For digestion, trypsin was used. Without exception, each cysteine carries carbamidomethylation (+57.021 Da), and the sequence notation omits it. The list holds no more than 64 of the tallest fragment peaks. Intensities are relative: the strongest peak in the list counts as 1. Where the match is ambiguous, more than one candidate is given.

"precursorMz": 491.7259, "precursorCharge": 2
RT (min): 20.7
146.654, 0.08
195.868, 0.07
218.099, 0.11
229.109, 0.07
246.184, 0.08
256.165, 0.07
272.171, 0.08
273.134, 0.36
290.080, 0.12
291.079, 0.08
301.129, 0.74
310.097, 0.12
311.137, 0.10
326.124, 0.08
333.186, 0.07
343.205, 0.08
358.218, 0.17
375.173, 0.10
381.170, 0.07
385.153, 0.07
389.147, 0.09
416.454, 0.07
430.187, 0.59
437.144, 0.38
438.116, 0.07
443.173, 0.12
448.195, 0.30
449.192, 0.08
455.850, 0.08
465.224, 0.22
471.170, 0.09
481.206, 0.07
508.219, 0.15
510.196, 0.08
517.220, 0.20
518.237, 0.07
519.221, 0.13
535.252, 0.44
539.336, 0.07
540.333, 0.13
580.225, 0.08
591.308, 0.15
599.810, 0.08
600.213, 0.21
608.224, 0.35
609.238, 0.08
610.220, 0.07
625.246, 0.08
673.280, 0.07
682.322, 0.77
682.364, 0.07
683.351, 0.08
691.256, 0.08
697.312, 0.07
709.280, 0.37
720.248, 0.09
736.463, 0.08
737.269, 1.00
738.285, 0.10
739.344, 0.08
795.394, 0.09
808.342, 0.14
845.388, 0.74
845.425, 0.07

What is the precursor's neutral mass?
Computed: 981.437 Da. Method: (m/z − 1.00728) × 2.

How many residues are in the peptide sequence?
The peptide has 7 residues.

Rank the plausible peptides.
HYFCEVK 95%

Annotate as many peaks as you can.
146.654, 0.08 unassigned
195.868, 0.07 unassigned
218.099, 0.11 unassigned
229.109, 0.07 unassigned
246.184, 0.08 y2
256.165, 0.07 unassigned
272.171, 0.08 unassigned
273.134, 0.36 a2
290.080, 0.12 int(CE)
291.079, 0.08 unassigned
301.129, 0.74 b2
310.097, 0.12 unassigned
311.137, 0.10 int(YF)
326.124, 0.08 unassigned
333.186, 0.07 unassigned
343.205, 0.08 unassigned
358.218, 0.17 unassigned
375.173, 0.10 unassigned
381.170, 0.07 unassigned
385.153, 0.07 unassigned
389.147, 0.09 int(CEV)
416.454, 0.07 unassigned
430.187, 0.59 b3-H2O
437.144, 0.38 unassigned
438.116, 0.07 unassigned
443.173, 0.12 unassigned
448.195, 0.30 b3
449.192, 0.08 unassigned
455.850, 0.08 unassigned
465.224, 0.22 unassigned
471.170, 0.09 int(YFC)
481.206, 0.07 unassigned
508.219, 0.15 unassigned
510.196, 0.08 unassigned
517.220, 0.20 unassigned
518.237, 0.07 unassigned
519.221, 0.13 unassigned
535.252, 0.44 y4
539.336, 0.07 unassigned
540.333, 0.13 unassigned
580.225, 0.08 unassigned
591.308, 0.15 unassigned
599.810, 0.08 unassigned
600.213, 0.21 int(YFCE)
608.224, 0.35 b4
609.238, 0.08 unassigned
610.220, 0.07 unassigned
625.246, 0.08 unassigned
673.280, 0.07 unassigned
682.322, 0.77 y5
682.364, 0.07 unassigned
683.351, 0.08 unassigned
691.256, 0.08 unassigned
697.312, 0.07 unassigned
709.280, 0.37 unassigned
720.248, 0.09 unassigned
736.463, 0.08 unassigned
737.269, 1.00 b5
738.285, 0.10 unassigned
739.344, 0.08 unassigned
795.394, 0.09 unassigned
808.342, 0.14 unassigned
845.388, 0.74 y6
845.425, 0.07 unassigned

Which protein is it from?
Importin-7 (IPO7, O95373), residues 481 to 487.

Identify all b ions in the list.
b2, b3, b4 and b5.

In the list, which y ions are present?
y2, y4, y5 and y6.